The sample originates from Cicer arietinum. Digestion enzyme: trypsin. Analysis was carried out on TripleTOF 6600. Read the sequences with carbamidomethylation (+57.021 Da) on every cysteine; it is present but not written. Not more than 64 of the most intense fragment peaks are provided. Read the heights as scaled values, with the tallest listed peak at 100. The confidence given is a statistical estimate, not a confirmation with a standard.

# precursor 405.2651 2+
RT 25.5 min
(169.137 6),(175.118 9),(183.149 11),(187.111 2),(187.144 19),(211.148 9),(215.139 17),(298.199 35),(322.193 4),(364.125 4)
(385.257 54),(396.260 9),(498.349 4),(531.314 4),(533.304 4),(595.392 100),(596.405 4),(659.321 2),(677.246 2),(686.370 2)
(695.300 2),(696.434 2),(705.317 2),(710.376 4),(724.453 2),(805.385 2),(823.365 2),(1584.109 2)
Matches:
1) LTPLPLR	secure, 99%
Theoretical neutral mass: 808.5171 Da
Precursor mass error: -1.8 ppm
Intensity explained: 78%
Protein: Uncharacterized protein LOC101494835 (LOC101494835, A0A1S3EDG4)
Order not shown by the fragments: P5-L6
Labelled peaks: {"y_1+": 175.118, "a_2+": 187.144, "b_2+": 215.139, "y_5++": 298.199, "y_3+": 385.257, "p-H2O++": 396.260, "y_4+": 498.349, "y_5+": 595.392, "y_6+": 696.434}